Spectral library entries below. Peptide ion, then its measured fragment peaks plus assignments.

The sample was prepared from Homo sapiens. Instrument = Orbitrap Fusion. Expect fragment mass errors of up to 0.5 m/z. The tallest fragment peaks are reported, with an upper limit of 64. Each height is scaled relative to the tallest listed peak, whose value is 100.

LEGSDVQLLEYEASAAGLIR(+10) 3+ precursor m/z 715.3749
158.97=8
185.08=29 <y1>
215.12=27 <a2>
242.10=11
243.06=31 <b2>
247.04=10
265.05=20
275.08=10
280.13=8 <y2-18>
293.11=35
298.18=12 <y2>
356.20=8
365.24=9 <b7^2>
371.10=8
404.07=8
411.22=10 <y3>
422.23=8
467.23=10
468.28=72 <y4>
469.33=15 <y4 isotope>
470.20=10
484.25=13 <b5-18>
502.21=11 <b5>
539.31=69 <y5>
540.28=22 <y5 isotope>
583.21=9 <b6-18>
600.22=9
601.24=14 <b6>
610.35=53 <y6>
611.35=17 <y6 isotope>
679.43=8 <y7-18>
696.40=7
697.40=94 <y7>
698.41=34 <y7 isotope>
711.28=12 <b7-18>
712.29=9
713.36=12
729.30=33 <b7>
730.30=15 <b7 isotope>
768.40=100 <y8>
769.41=46 <y8 isotope>
770.41=8
824.33=9 <b8-18>
825.34=10 <b8-17>
842.38=35 <b8>
843.36=25
844.40=10
879.47=9 <y16^2 or y9-18>
897.42=45 <y9>
898.40=23 <y9 isotope>
955.44=17 <b9>
956.46=10 <b9 isotope>
971.43=8 <b19-18^2>
1060.49=44 <y10>
1061.43=27 <y10 isotope>
1062.42=10
1084.47=26 <b10>
1085.48=18 <b10 isotope>
1086.47=8
1171.50=10
1189.51=33 <y11>
1190.50=20 <y11 isotope>
1191.49=9
1302.61=10 <y12>
Assignment confidence: 0.99

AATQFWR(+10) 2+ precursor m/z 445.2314
101.07=17
110.05=13
115.07=65 <a2>
116.02=7
119.14=26
120.15=53 <immonium F>
122.04=7
130.06=7
136.07=28
137.04=13
143.03=40 <b2>
155.02=7
159.06=26 <immonium W>
167.07=14 <y1-18>
173.07=8
175.02=9
184.14=9
185.13=84 <y1>
191.12=8
192.11=7
195.02=9
199.08=10
212.04=13
219.09=8
226.09=8 <b3-18>
230.10=27
231.13=11
233.11=7
240.00=7
243.17=10
249.08=17
274.32=7
292.18=9
306.12=6
314.52=18
334.13=13
335.19=38
336.20=9
340.99=9
353.11=25
354.08=7
370.41=13
371.14=55 <y2>
377.28=8
379.20=8
392.22=7
400.85=10
427.40=7
500.24=19 <y3-18>
517.35=7
518.23=100 <y3>
519.26=21
613.36=19
628.28=12
629.29=38 <y4-17>
630.29=9 <y4-17 isotope>
646.31=47 <y4>
647.25=12 <y4 isotope>
703.26=6
729.36=8 <y5-18>
747.38=53 <y5>
748.33=19 <y5 isotope>
757.29=11
818.33=18 <y6>
Assignment confidence: 0.99

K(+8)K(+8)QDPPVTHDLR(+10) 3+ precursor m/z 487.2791
129.10=17
136.09=14
137.11=63 <b2^2>
147.06=8
155.03=10
167.09=10 <y1-18>
169.07=9
173.06=24
181.08=8
185.08=24 <y1>
201.10=13 <b3^2>
209.03=15
212.14=10
239.04=9
248.93=9
273.15=8 <b2>
275.43=19
283.24=8
297.19=10
298.23=100 <y2>
299.16=12
307.05=9
326.14=8
352.01=9
354.27=10
355.55=17
370.45=9
380.15=10
387.62=11
391.39=8
413.23=17 <y3>
424.30=23 <y7^2>
429.37=13
465.32=9
471.24=8
472.75=47 <y8^2>
473.60=12
498.29=13 <b4-18>
499.31=9
513.43=11
516.32=17 <b4>
530.49=9 <y9^2>
535.95=8
544.83=11
549.34=9
550.28=32 <y4>
551.33=12 <y4 isotope>
562.32=8
566.26=22
570.42=9
574.45=10
583.47=8
613.30=15 <b5>
625.94=14
647.19=15
648.37=11
651.36=42 <y5>
652.34=16 <y5 isotope>
750.40=16 <y6>
774.40=25
847.44=27 <y7>
848.43=16 <y7 isotope>
944.46=24 <y8>
945.48=11 <y8 isotope>
Assignment confidence: 0.99

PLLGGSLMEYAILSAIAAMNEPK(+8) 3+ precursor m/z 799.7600
159.05=23
173.07=18
183.15=35 <a2>
185.12=42
187.14=30
199.10=29
201.11=37
213.08=23
215.09=18
229.11=28
244.04=18
245.02=19
252.18=53 <y2>
284.17=17
328.10=22
334.09=16
341.20=17
363.18=18 <b4-18 or y3-18>
369.14=16
372.12=22
381.15=18 <y3>
390.09=26
427.26=17
449.92=20
495.22=30 <y4>
524.23=18
531.30=39
532.27=18
566.95=41 <b11^2>
567.90=26
620.25=19 <b7-18>
623.37=27 <b12^2>
626.30=27 <y5>
638.41=18 <b7>
697.32=41 <y6>
698.31=16 <y6 isotope>
752.31=17
768.34=63 <y7>
769.36=43
770.41=24
790.67=17
809.66=18
836.39=16
839.38=18
849.44=19
881.42=55 <y8>
882.36=17 <y8 isotope>
898.44=56 <b9>
899.42=43
900.41=18
952.40=37 <y9>
953.39=16 <y9 isotope>
1029.71=17
1039.53=51 <y10>
1040.41=30 <y10 isotope>
1061.54=73 <b10>
1062.46=46 <b10 isotope>
1132.49=100 <b11>
1133.49=71 <b11 isotope>
1134.46=29
1152.52=31 <y11>
1153.48=20 <y11 isotope>
1245.61=26 <b12>
1246.54=33
Assignment confidence: 0.99

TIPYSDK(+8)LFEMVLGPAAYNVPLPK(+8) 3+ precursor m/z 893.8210
169.04=16
183.11=11 <y3^2>
187.11=100 <a2>
188.14=12
211.13=10
215.13=23 <b2>
226.10=12
233.09=19
234.11=14
240.08=11
252.13=75 <y2>
261.08=19
342.09=14
455.19=11
462.30=85 <y4>
463.24=31 <y4 isotope>
494.93=12
522.31=13
523.21=12
539.52=39 <y10^2>
546.45=10
560.43=26
561.28=18
599.22=22
600.37=10
609.81=11
616.33=20
617.31=12
656.25=15
657.28=11
673.31=12
675.38=19 <y6>
712.36=15
837.49=10
838.46=29 <y7>
839.43=19 <y7 isotope>
859.38=17
909.48=38 <y8>
910.48=17 <y8 isotope>
980.55=22 <y9>
981.56=13 <y9 isotope>
988.45=23
989.43=14
1008.57=13
1077.56=56 <y10>
1078.54=40 <y10 isotope>
1079.51=10
1119.46=33
1120.44=21
1121.51=17
1134.55=69 <y11>
1135.58=38 <y11 isotope>
1136.55=14
1202.52=10 <b10>
1218.51=25
1219.48=20
1220.44=10
1247.62=25 <y12>
1248.67=16 <y12 isotope>
1331.65=20
1332.69=28
1333.61=14
1334.58=10
1388.64=11
Assignment confidence: 0.99

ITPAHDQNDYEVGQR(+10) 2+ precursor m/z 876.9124
185.07=8 <y1>
187.16=9 <a2>
215.12=7 <b2>
253.07=10
278.12=5
306.10=7
370.12=12 <y3>
421.13=12
469.23=12 <y4>
522.45=6
677.03=7
677.88=7
685.90=69 <y11^2>
686.84=5
712.37=6
721.45=11 <y12^2>
726.41=14
760.63=6
761.40=37 <y6>
762.46=9 <y6 isotope>
769.05=6
770.02=100 <y13^2>
770.89=8
778.29=7
779.31=5
783.63=6
793.09=7
798.44=7
801.02=5
803.47=5
804.41=6
816.61=5
820.48=20 <y14^2>
825.17=11
830.78=11
833.89=6
839.79=36
840.48=13
845.89=42
846.86=12
849.26=14
850.17=5
855.18=30
855.84=18
861.32=17
867.59=12 <p-18^2>
868.48=5
870.79=15
990.40=15 <y8>
991.44=8 <y8 isotope>
1101.45=9 <y9-17>
1118.43=27 <y9>
1119.43=13 <y9 isotope>
1233.46=41 <y10>
1234.43=27 <y10 isotope>
1235.65=5
1245.05=5
1315.46=11
1370.50=15 <y11>
1371.54=11 <y11 isotope>
1441.52=8 <y12>
1442.52=5 <y12 isotope>
1538.55=9 <y13>
1539.57=9 <y13 isotope>
Assignment confidence: 0.99